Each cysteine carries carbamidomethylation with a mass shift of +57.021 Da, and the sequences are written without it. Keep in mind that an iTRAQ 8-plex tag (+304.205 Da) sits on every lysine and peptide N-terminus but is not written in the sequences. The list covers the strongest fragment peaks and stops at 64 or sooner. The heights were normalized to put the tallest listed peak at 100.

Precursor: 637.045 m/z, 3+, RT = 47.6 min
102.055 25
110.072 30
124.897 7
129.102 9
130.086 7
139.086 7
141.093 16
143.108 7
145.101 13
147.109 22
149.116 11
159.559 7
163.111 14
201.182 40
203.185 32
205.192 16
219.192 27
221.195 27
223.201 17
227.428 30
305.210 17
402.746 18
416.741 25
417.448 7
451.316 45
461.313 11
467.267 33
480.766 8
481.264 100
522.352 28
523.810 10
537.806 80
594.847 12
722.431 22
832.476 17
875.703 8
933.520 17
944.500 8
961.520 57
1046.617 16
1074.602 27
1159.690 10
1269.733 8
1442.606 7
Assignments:
y1: 451.316
y2: 522.352
y4: 722.431
b1: 461.313
b4: 832.476
b4^2+: 416.741
b5: 961.520
b5^2+: 481.264
b6: 1074.602
b6^2+: 537.806
b5-NH3: 944.500
a5: 933.520
imm(E): 102.055
tag ion: 305.210
Best hit: REIEELLAEAK, probability 99%
Bond coverage: 7 of 10
Protein: BTB domain-containing protein (A0A8C2SI18)
Location: 100-110
Neutral mass: 1908.113 Da
Order not fixed by the main ion series: E2-E4, A8-E9

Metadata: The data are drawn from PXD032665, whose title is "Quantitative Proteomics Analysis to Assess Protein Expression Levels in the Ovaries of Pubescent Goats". Taxonomy: Capra hircus. Recorded for this sample: strain: Anhui white goat; material: ovary; itraq mix: prepubertal and pubertal ovaries. The sample was digested using trypsin. Mass spectrometer used: Q Exactive HF.